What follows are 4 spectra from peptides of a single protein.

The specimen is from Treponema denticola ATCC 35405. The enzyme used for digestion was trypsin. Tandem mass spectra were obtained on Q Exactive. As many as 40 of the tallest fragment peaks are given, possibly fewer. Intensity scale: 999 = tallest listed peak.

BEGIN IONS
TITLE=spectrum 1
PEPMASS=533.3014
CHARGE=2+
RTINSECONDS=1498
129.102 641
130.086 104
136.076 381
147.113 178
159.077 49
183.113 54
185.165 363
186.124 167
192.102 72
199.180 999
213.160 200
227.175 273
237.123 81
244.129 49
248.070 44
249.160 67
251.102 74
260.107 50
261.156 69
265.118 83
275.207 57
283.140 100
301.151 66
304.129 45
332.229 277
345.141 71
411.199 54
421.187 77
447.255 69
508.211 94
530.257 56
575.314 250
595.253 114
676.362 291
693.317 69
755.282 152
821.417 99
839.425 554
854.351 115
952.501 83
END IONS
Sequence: IIYTGADGKK
Estimated confidence: 99%
Other candidates: n/a
Identified fragments:
129.10  y1-H2O
130.09  y1-NH3
136.08  Imm-Y
147.11  y1
159.08  int. TG
186.12  int. GK
199.18  a2
227.18  b2
237.12  int. YT-CO
265.12  int. YT
275.21  y2
301.15  int. DGK
332.23  y3
345.14  int. TGAD
447.26  y4
575.31  y6
676.36  y7
821.42  y8-H2O
839.43  y8
952.50  y9
Probably co-isolated: VLVC[Carbamidomethyl]SSC[Carbamidomethyl]NK, 2+, precursor 533.75. Ions: b2 213.16, y2 261.16, y3 421.19, y5 595.25, y6 755.28, y7 854.35

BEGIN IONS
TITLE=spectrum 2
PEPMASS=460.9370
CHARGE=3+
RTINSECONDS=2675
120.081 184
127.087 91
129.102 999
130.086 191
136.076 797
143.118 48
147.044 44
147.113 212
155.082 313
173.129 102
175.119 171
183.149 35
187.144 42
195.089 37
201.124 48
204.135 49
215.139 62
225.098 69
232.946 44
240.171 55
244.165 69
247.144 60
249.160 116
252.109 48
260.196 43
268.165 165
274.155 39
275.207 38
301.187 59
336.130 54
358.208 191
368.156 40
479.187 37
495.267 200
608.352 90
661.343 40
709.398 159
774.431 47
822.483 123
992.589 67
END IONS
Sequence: KYPGILTIHGGPK
Estimated confidence: 99%
Other candidates: n/a
Identified fragments:
127.09  int. PG-CO
129.10  y1-H2O
130.09  y1-NH3
136.08  Imm-Y
147.11  y1
155.08  int. PG
187.14  int. LT-CO
195.09  int. HG
215.14  int. LT
244.17  y2
252.11  int. HGG
268.17  int. PGI
274.16  b2-H2O
301.19  y3
358.21  y4
495.27  y5
608.35  y6
709.40  y7
822.48  y8
992.59  y10

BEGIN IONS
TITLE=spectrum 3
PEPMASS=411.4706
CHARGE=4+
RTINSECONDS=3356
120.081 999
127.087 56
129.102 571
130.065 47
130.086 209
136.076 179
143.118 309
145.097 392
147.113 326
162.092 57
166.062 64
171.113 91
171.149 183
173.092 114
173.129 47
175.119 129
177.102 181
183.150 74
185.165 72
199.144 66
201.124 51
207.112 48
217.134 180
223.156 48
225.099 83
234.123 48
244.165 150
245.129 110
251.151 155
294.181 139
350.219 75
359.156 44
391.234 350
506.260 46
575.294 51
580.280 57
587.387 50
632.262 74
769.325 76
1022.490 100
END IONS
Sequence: TAVVLHSWKDDPFK
Estimated confidence: 99%
Other candidates: n/a
Identified fragments:
120.08  Imm-F
129.10  y1-H2O
130.09  y1-NH3
143.12  int. AV-CO
145.10  a2
147.11  y1
171.11  int. AV
171.15  int. VV-CO
173.09  b2
199.14  int. VV
217.13  int. PF-CO
223.16  int. LH-CO
225.10  int. HS
244.17  a3
245.13  int. PF
251.15  int. LH
294.18  y2
350.22  int. VLH
359.16  int. KDD
391.23  y3
506.26  y4
580.28  y9^2
1022.49  y8

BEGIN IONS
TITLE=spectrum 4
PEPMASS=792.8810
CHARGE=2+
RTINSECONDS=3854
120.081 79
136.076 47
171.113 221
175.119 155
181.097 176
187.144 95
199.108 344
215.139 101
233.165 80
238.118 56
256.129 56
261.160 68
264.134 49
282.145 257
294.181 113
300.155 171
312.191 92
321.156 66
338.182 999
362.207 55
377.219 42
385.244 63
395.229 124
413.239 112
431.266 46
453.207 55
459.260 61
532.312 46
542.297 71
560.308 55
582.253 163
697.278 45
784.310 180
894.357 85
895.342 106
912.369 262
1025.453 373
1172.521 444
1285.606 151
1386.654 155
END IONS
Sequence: TPTLFIQSDEDYR
Estimated confidence: 99%
Other candidates: n/a
Identified fragments:
120.08  Imm-F
136.08  Imm-Y
171.11  a2
175.12  y1
181.10  b2-H2O
187.14  int. TL-CO
199.11  b2
215.14  int. TL
233.17  int. LF-CO
261.16  int. LF
282.15  b3-H2O
294.18  int. PTL-H2O
300.16  b3
312.19  int. PTL
321.16  y2-NH3
338.18  y2
362.21  int. TLF
385.24  a4
395.23  b4-H2O
413.24  b4
453.21  y3
459.26  int. PTLF
532.31  a5
542.30  b5-H2O
560.31  b5
582.25  y4
697.28  y5
784.31  y6
894.36  y7-H2O
895.34  y7-NH3
912.37  y7
1025.45  y8
1172.52  y9
1285.61  y10
1386.65  y11

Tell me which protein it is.
Peptidase S9 prolyl oligopeptidase catalytic domain-containing protein (TDE_0100, Q73RI8).

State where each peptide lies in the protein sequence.
TAVVLHSWKDDPFK (123-136), IIYTGADGKK (256-265), KYPGILTIHGGPK (426-438), TPTLFIQSDEDYR (586-598).

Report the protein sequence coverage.
Residues covered: 50; residues in the protein: 656; coverage: 8%.